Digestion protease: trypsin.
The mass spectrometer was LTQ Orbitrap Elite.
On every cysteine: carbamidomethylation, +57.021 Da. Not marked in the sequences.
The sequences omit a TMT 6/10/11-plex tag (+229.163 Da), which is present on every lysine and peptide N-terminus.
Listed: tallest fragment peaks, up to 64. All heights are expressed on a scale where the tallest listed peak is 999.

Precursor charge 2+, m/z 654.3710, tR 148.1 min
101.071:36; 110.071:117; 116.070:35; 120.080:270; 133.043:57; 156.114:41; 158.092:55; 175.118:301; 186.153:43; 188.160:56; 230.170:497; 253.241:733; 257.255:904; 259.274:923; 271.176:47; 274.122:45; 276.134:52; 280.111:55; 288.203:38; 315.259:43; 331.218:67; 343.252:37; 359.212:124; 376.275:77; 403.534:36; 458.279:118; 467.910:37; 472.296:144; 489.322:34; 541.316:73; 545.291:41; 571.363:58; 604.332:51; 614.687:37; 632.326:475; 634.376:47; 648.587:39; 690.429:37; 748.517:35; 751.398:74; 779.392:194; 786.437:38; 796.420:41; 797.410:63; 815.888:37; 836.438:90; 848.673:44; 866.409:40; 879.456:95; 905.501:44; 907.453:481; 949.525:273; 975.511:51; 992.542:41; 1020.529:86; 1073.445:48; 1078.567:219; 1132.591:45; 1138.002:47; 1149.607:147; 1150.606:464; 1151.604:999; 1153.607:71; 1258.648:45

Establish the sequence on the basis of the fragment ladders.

Taking the precursor at m/z 654.3710 with its charge of 2+, we get a neutral mass of 1306.727 Da.

y series | from C-terminus | start H2O + H+ (19.018):
y1 175.118: +156.100 = R
y2 288.203: +113.085 = L/I
y(n) 836.438: +548.235 = an open gap
y(n) 949.525: +113.087 = L/I
Subtract the last y ion from the whole peptide (MH+): 358.21 = E with the terminal +229.16

b series from the N-terminal end, starting value H+ (1.007):
b1 359.212: +358.205 = E with the terminal +229.16
b2 472.296: +113.084 = L/I
b3 632.326: +160.030 = C(+57.02)
b4 779.392: +147.066 = F
b5 907.453: +128.061 = Q
b6 1020.529: +113.076 = L/I
MH+ - H2O - last b ion: 269.20 = a gap consistent with L/I + R

The matched sequence, ELCFQILR, has a theoretical mass of 1306.727 Da. Note that the steps do not separate L from I.

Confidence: very high, 99%
Fragment assignments:
101.071: immonium Q
120.080: immonium F
133.043: immonium C(cam)
158.092: y1-NH3
175.118: y1
230.170: intact tag
271.176: y2-NH3
288.203: y2
331.218: a1
359.212: b1
472.296: b2
604.332: a3
632.326: b3
751.398: a4
779.392: b4
836.438: y6
879.456: a5
907.453: b5
949.525: y7
992.542: a6
1020.529: b6